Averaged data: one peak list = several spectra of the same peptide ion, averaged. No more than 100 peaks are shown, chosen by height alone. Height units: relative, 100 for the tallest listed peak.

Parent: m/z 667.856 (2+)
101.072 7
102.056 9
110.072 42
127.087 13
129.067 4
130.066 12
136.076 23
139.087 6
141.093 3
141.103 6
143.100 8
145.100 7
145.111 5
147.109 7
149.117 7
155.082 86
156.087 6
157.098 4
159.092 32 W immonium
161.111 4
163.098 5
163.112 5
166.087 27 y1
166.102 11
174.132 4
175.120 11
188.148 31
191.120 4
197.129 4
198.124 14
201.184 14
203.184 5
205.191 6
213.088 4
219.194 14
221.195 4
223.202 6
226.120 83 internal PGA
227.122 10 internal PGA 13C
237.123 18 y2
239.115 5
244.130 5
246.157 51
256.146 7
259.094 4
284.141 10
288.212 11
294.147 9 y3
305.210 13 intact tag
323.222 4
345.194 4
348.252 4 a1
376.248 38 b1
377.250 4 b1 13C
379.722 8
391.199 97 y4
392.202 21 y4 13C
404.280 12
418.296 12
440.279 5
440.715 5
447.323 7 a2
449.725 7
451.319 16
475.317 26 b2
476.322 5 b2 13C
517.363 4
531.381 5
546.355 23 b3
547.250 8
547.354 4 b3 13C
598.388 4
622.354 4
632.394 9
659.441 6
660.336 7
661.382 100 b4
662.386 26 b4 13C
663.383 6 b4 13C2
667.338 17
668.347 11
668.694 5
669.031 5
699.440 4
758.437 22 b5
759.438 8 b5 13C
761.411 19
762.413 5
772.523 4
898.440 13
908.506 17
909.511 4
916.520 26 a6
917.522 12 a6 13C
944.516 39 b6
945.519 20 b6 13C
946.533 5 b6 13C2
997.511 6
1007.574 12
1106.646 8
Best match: (itraq8)-AVADPWPGAF (near certain)
PTMs: an iTRAQ 8-plex tag on the N-terminus
Elemental formula: C57[13C]7H91N14[15N]O16
Calculated monoisotopic mass: 1333.6973 Da
Matched intensity: 48%
Species: Escherichia coli
Order taken from the database: none

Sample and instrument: Sampled organism(s): Escherichia coli. The fragments were produced by HCD.